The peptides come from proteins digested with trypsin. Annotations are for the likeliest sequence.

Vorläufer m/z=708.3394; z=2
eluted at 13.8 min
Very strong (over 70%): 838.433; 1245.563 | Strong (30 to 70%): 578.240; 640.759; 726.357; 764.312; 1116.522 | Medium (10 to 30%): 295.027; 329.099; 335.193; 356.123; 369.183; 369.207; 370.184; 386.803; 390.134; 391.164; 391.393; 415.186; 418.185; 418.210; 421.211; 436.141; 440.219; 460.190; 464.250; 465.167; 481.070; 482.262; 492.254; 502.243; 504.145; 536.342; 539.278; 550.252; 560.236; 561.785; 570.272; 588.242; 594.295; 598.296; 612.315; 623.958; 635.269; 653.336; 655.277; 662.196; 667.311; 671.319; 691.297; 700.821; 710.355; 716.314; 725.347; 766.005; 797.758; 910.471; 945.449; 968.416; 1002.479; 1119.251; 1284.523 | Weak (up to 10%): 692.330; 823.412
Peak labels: {"y3": 335.193, "y4": 482.262, "y6": 725.347, "y7": 838.433, "y9": 1116.522, "y10": 1245.563, "b4": 415.186, "b5": 578.240, "y4-H2O": 464.250, "y9-NH3²⁺": 550.252, "y11-NH3²⁺": 671.319, "b5-H2O": 560.236, "NEF internal": 391.164}
Possible identities:
1. GIEDYINEFSTK, near certain
Explained intensity: 30% | Bonds covered: 7 of 11 | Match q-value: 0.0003 | Order not fixed by the main ion series: G1-I2, N7-E8, S10-K12